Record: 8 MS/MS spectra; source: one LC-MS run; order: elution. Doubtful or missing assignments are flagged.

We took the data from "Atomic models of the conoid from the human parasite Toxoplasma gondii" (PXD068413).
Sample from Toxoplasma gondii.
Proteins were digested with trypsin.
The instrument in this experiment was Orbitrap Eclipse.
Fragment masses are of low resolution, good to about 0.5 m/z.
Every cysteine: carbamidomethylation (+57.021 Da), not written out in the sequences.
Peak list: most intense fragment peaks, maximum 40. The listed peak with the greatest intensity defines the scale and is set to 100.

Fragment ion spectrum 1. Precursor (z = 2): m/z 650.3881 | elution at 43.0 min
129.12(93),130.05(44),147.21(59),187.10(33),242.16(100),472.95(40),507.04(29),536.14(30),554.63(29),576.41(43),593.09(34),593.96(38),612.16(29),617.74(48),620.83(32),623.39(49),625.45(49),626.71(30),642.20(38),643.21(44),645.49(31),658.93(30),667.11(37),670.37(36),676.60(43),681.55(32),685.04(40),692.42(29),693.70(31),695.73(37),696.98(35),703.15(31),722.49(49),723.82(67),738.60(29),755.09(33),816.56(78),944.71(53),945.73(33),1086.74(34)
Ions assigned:
129.12	y1-H2O
147.21	y1
242.16	b3
472.95	y9 2+
554.63	b6
816.56	y8
944.71	y9
945.73	y9 iso1
Potential peptides:
  LGALKAEGEGLLK as its M+1 isotope (0.99)
Protein match: FUSE-binding protein 2 / KH-type splicing regulatory protein (FUBP2, A0A125YI48)
Precursor neutral mass: 1298.762 Da (M+1 peak)

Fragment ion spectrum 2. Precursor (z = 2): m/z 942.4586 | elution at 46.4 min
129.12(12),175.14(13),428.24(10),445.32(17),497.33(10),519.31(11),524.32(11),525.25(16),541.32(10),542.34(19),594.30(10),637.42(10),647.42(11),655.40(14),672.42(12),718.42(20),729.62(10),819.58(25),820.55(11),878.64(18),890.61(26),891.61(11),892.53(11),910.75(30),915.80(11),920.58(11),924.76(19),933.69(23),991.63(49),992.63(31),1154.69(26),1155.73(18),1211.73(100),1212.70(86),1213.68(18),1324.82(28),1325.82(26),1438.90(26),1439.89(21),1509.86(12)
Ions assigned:
175.14	y1
428.24	b5-NH3
445.32	b5
519.31	y4
541.32	b6-H2O
542.34	b6-NH3
647.42	y5
655.40	b7-NH3
672.42	b7
718.42	y6
729.62	b8
819.58	y7
820.55	y7 iso1
890.61	y8
891.61	y8 iso1
991.63	y9
992.63	y9 iso1
1154.69	y10
1155.73	y10 iso1
1211.73	y11
1212.70	y11 iso1
1324.82	y12
1325.82	y12 iso1
1438.90	y13
1439.89	y13 iso1
1509.86	y14
Potential peptides:
  TGTNANLGYTATAQCIAR as its M+1 isotope (0.99)
Protein match: Ubiquitin-conjugating enzyme subfamily protein (TGME49_278670, A0A125YHJ2)
Precursor neutral mass: 1882.903 Da (M+1 peak)

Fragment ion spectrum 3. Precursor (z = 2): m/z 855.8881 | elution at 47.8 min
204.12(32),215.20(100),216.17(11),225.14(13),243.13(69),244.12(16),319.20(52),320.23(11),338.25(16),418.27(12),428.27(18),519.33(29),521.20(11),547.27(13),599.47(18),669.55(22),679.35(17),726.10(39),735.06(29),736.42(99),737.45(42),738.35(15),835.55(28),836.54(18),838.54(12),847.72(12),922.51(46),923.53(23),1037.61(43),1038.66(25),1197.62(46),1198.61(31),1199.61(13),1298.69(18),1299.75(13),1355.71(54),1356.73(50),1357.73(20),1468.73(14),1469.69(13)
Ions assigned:
204.12	y2
215.20	a2
225.14	b2-H2O
243.13	b2
319.20	y3
338.25	b3-H2O
418.27	y4
519.33	y5
599.47	y11 2+
669.55	y13-H2O 2+
679.35	y6
726.10	y14-H2O 2+
735.06	y14 2+
736.42	y7
737.45	y7 iso1
835.55	y8
836.54	y8 iso1
922.51	y9
923.53	y9 iso1
1037.61	y10
1038.66	y10 iso1
1197.62	y11
1198.61	y11 iso1
1298.69	y12
1299.75	y12 iso1
1355.71	y13
1356.73	y13 iso1
1468.73	y14
1469.69	y14 iso1
Potential peptides:
  EILGTCN(deam)SVGCTVDGK (0.95)
Protein match: Ribosomal protein RPL12 (RPL12, A0A125YT49)
Precursor neutral mass: 1709.762 Da

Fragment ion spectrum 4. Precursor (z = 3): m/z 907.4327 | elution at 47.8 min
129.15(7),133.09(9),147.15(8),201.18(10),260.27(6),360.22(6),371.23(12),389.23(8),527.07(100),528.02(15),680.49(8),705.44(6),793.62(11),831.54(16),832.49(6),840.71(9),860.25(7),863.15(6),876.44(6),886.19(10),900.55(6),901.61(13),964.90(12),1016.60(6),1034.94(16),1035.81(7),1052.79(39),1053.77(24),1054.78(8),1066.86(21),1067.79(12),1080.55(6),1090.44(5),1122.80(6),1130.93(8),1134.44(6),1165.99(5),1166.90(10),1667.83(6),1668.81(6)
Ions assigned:
129.15	y1-H2O
147.15	y1
201.18	a2
260.27	y2
371.23	b3-H2O
389.23	b3
527.07	y9 2+
831.54	y22 3+
876.44	y15-H2O 2+
964.90	y17 2+
1052.79	y9
1053.77	y9 iso1
1066.86	y19 2+
1130.93	y20 2+
1667.83	b15
1668.81	b15 iso1
Potential peptides:
  EVCAQGM(ox)SANACEKDPRPLSEILK as its M+1 isotope (0.70)
  EVCAQGM(ox)SAN(deam)ACEKDPRPLSEILK (0.20)
Either deamidation, or the instrument picked a heavier isotope.
Protein match: SAG-related sequence SRS29A (SRS29A, S8GAG4)
Precursor neutral mass: 2719.276 Da (M+1 peak)

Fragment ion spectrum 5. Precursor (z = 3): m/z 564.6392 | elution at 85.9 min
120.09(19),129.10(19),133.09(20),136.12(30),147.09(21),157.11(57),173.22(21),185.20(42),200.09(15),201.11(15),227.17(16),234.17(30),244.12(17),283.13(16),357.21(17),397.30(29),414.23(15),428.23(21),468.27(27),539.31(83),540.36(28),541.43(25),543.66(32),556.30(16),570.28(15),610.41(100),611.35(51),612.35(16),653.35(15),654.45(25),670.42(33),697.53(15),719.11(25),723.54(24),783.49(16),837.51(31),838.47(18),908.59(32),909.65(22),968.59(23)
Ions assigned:
129.10	y1-H2O
136.12	imm(Y)
147.09	y1
157.11	a2
185.20	b2
234.17	y2
397.30	y3
428.23	b4
468.27	y4
539.31	y5
540.36	y5 iso1
610.41	y6
611.35	y6 iso1
653.35	b6-NH3
670.42	b6
723.54	y7
783.49	b7
837.51	y8
838.47	y8 iso1
908.59	y9
909.65	y9 iso1
968.59	b9
Potential peptides:
  ALNELELANLAAAYSK as its M+1 isotope (0.99)
Protein match: Uncharacterized protein (TGME49_249690, A0A125YS66)
Precursor neutral mass: 1690.896 Da (M+1 peak)

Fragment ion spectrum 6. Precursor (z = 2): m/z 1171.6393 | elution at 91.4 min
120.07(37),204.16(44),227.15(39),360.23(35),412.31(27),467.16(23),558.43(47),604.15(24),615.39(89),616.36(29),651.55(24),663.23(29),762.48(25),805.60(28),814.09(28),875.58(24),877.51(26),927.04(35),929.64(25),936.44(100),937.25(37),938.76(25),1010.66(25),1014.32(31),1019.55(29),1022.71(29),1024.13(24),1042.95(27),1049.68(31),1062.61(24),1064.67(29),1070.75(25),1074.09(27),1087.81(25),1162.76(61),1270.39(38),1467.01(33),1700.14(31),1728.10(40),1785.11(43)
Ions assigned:
120.07	imm(F)
204.16	y2
360.23	y4
558.43	y6
604.15	b12 2+
615.39	y7
616.36	y7 iso1
651.55	b13-H2O 2+
875.58	y9
936.44	y18 2+
1022.71	y10
1467.01	b14
Potential peptides:
  AGLNDPNRPIASLFFLGPTGVGK as its M+1 isotope (0.90)
Protein match: ClpB, putative (TGME49_275690, S8FDW1)
Precursor neutral mass: 2341.264 Da (M+1 peak)

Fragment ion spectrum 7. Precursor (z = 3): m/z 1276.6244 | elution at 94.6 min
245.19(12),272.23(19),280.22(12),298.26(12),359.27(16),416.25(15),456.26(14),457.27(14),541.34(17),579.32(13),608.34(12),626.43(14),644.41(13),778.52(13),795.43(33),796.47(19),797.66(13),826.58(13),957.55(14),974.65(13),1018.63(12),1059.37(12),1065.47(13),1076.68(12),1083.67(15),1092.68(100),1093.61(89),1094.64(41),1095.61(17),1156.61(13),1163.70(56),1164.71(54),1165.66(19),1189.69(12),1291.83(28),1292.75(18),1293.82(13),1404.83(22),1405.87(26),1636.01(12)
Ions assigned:
272.23	y2
359.27	y3
416.25	y4
579.32	y5
626.43	b7-H2O
644.41	b7
795.43	y7
796.47	y7 iso1
826.58	b9-H2O
974.65	b19 2+
1092.68	y10
1163.70	y11
1291.83	y12
1292.75	y12 iso1
1404.83	y13
Potential peptides:
  STSPVTASLEQSPFETVSVSSATELQAPSISEYGSPR as its M+1 isotope (0.90)
Protein match: Omega secalin, putative (TGME49_231960, S8EZU9)
Precursor neutral mass: 3826.851 Da (M+1 peak)

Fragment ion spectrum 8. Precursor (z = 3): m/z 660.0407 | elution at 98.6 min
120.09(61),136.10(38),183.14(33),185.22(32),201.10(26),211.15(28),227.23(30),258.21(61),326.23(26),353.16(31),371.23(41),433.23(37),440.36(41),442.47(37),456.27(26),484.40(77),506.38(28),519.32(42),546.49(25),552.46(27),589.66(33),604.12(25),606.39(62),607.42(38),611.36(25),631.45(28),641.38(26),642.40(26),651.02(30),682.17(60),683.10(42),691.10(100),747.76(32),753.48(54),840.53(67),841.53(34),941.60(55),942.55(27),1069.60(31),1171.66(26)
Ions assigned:
120.09	imm(F)
258.21	b3
371.23	b4
484.40	b5
519.32	y5
604.12	b12-H2O 2+
606.39	y6
642.40	y12 2+
691.10	y13 2+
747.76	y14 2+
753.48	y7
840.53	y8
841.53	y8 iso1
941.60	y9
942.55	y9 iso1
1069.60	y10
Potential peptides:
  SGLLLLPLTQTSFSSVASR as its M+1 isotope (0.99)
Protein match: Uncharacterized protein (TGME49_223270, S8GEL4)
Precursor neutral mass: 1977.100 Da (M+1 peak)